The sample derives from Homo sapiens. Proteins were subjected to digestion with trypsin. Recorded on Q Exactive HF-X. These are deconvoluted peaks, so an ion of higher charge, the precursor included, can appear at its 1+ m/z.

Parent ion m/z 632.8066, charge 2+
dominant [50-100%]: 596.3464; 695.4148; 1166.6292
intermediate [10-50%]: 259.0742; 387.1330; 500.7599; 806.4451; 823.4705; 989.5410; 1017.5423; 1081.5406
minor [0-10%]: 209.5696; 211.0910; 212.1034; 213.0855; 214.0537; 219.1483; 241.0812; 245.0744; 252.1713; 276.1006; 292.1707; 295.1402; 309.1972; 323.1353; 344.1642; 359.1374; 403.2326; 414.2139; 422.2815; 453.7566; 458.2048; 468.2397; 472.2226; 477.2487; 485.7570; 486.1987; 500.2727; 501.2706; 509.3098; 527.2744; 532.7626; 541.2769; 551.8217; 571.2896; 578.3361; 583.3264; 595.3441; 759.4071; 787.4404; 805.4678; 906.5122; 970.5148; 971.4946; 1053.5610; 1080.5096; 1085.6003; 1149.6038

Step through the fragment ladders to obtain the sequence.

At charge 2+, a precursor m/z of 632.8066 gives a neutral mass of 1263.599 Da.

The y ladder begins at 19.018 (water plus a proton) and is read from the C-terminus:
y(n) 309.1972: +290.1794 = unidentified residues
y(n) 422.2815: +113.0843 = L/I
y(n) 509.3098: +87.0283 = S
y(n) 596.3464: +87.0366 = S
y(n) 695.4148: +99.0684 = V
y(n) 823.4705: +128.0557 = Q
y(n) 970.5148: +147.0443 = M(+15.99)
Step from the final y ion to the whole peptide (MH+): 294.09 = a gap that fits F + M(+15.99), or M + Y (order open)

Reading, N- to C-terminus: [294.09]M(+15.99)QVSSL[290.1794] (unresolved stretches are given as masses). Leu and Ile weigh the same, so both are written L.

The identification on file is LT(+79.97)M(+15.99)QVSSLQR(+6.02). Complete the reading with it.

LT(+79.97) accounts for the 294.09 gap (calc. 294.098).
QR(+6.02) accounts for the 290.1794 gap (calc. 290.180).
Whole peptide: calculated 1263.599 Da, measured 1263.599.

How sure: 99%
Annotation:
int(M(+15.99)Q) 276.1006
y2-NH3 292.1707
y2 309.1972
b3-H3PO4 344.1642
y7-H2O^2 403.2326
y3 422.2815
y8-CH4SO^2 453.7566
b4-H3PO4 472.2226
y8-NH3^2 477.2487
y8^2 485.7570
y4 509.3098
y9-H3PO4^2 527.2744
b5-H3PO4 571.2896
y5-H2O 578.3361
y5 596.3464
y6 695.4148
y7-H2O 805.4678
y7-NH3 806.4451
y7 823.4705
y8-CH4SO 906.5122
y8 970.5148